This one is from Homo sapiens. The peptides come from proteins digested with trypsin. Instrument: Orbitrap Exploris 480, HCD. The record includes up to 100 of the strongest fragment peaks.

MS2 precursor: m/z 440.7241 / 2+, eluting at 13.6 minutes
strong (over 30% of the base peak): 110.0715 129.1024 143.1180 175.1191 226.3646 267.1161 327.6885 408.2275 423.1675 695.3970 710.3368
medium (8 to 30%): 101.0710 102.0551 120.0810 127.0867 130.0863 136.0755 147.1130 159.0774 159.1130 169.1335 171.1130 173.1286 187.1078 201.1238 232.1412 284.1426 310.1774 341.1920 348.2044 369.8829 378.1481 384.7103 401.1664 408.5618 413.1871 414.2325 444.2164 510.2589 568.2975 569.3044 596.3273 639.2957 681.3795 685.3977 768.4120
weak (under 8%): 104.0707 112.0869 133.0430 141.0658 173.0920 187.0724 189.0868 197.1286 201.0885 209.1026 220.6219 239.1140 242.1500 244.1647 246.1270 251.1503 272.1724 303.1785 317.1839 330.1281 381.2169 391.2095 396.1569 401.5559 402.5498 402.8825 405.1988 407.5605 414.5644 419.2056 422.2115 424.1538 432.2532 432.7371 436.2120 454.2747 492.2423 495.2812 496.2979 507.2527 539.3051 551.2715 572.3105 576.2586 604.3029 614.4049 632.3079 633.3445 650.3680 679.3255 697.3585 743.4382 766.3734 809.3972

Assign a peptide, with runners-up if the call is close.
AVAEEAYK (prob. 0.99)

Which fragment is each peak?
102.0551 → immonium E
129.1024 → y1-H2O
130.0863 → y1-NH3
136.0755 → immonium Y
143.1180 → a2
147.1130 → y1
171.1130 → b2
242.1500 → b3
310.1774 → y2
330.1281 → internal AEE
381.2169 → y3
401.1664 → internal AEEA
405.1988 → y7++
492.2423 → y4-H2O
510.2589 → y4
639.2957 → y5
710.3368 → y6
809.3972 → y7

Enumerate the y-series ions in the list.
y1, y2, y3, y4, y5, y6 and y7.